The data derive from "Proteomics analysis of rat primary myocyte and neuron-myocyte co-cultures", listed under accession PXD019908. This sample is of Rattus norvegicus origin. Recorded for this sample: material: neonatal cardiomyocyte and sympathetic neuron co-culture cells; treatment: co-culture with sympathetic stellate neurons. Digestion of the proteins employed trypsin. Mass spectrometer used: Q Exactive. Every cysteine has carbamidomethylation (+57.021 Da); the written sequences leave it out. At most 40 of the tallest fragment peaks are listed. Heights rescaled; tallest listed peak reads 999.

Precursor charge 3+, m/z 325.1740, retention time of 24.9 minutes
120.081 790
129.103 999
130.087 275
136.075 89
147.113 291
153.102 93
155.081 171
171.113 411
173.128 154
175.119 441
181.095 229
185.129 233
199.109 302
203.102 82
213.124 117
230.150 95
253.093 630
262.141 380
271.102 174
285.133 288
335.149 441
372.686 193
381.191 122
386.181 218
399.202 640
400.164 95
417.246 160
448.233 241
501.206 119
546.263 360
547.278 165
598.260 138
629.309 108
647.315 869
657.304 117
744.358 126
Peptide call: KTPTFHDK
How sure: confident
PTMs: none; Chemical formula: C44H68N12O13; Calculated monoisotopic mass: 972.5029 Da; Mass error: -2.8 ppm; Explained intensity: 75%; Bond coverage: 6 of 7; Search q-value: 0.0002; Precursor neutral mass: 972.500 Da
What each peak is: y1-H2O at 129.10; y5 at 647.32; F immonium at 120.08; y3 at 399.20; int HD at 253.09; int TP-CO at 171.11; y2 at 262.14; y4 at 546.26; int TP at 199.11; y1 at 147.11; int FH at 285.13; y1-NH3 at 130.09; int TP-H2O at 181.10; int TFH at 386.18; y6++ at 372.69; int PTFHD at 598.26; y6 at 744.36; y3-H2O at 381.19; int TFHD at 501.21; b2-NH3 at 213.12; y5-H2O at 629.31; int FHD at 400.16; b2 at 230.15